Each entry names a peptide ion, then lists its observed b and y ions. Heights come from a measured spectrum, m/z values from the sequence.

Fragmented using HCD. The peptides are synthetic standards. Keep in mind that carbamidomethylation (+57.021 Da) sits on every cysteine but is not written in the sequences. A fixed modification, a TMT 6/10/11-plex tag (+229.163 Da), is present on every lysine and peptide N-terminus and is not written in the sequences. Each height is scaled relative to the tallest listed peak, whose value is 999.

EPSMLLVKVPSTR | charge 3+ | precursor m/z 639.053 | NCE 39
175.119 -> 360 "y1"
276.167 -> 50 "y2"
359.213 -> 999 "b1"
363.199 -> 30 "y3"
456.266 -> 30 "b2"
458.793 -> 100 "y6++"
460.251 -> 450 "y4"
508.327 -> 110 "y7++"
543.298 -> 150 "b3"
559.320 -> 190 "y5"
564.869 -> 120 "y8++"
621.411 -> 70 "y9++"
674.338 -> 310 "b4"
678.920 -> 519 "b8++"
686.931 -> 70 "y10++"
728.454 -> 230 "b9++"
730.447 -> 60 "y11++"
778.973 -> 829 "y12++"
787.422 -> 240 "b5"
820.497 -> 30 "b11++"
871.020 -> 80 "b12++"
900.506 -> 130 "b6"
916.578 -> 130 "y6"
1015.646 -> 120 "y7"
1128.730 -> 70 "y8"
1241.814 -> 30 "y9"
1459.887 -> 10 "y11"

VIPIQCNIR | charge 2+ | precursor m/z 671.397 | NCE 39
175.119 -> 230 "y1"
288.203 -> 60 "y2"
329.239 -> 999 "b1"
402.246 -> 40 "y3"
442.323 -> 599 "b2"
450.740 -> 30 "y7++"
539.375 -> 40 "b3"
562.277 -> 40 "y4"
652.460 -> 160 "b4"
690.335 -> 60 "y5"
780.518 -> 80 "b5"
803.419 -> 30 "y6"
900.472 -> 579 "y7"
940.549 -> 20 "b6"
1013.556 -> 200 "y8"
1054.592 -> 40 "b7"

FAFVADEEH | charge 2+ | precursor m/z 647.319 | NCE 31
156.077 -> 999 "y1"
285.119 -> 160 "y2"
377.239 -> 80 "b1"
414.162 -> 80 "y3"
448.276 -> 100 "b2"
529.189 -> 50 "y4"
595.344 -> 220 "b3"
600.226 -> 50 "y5"
694.413 -> 230 "b4"
699.294 -> 20 "y6"
765.450 -> 120 "b5"
846.363 -> 20 "y7"
880.477 -> 340 "b6"
917.400 -> 30 "y8"
1009.519 -> 240 "b7"
1138.562 -> 330 "b8"

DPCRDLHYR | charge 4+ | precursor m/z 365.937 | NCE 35
175.119 -> 180 "y1"
238.124 -> 490 "y3++"
294.666 -> 170 "y4++"
338.182 -> 609 "y2"
345.197 -> 999 "b1"
372.850 -> 280 "y8+++"
379.694 -> 70 "b4++"
430.230 -> 40 "y6++"
437.208 -> 619 "b5++"
442.250 -> 20 "b2"
475.241 -> 210 "y3"
493.750 -> 50 "b6++"
510.246 -> 280 "y7++"
558.772 -> 30 "y8++"
588.325 -> 30 "y4"
602.281 -> 10 "b3"
703.352 -> 20 "y5"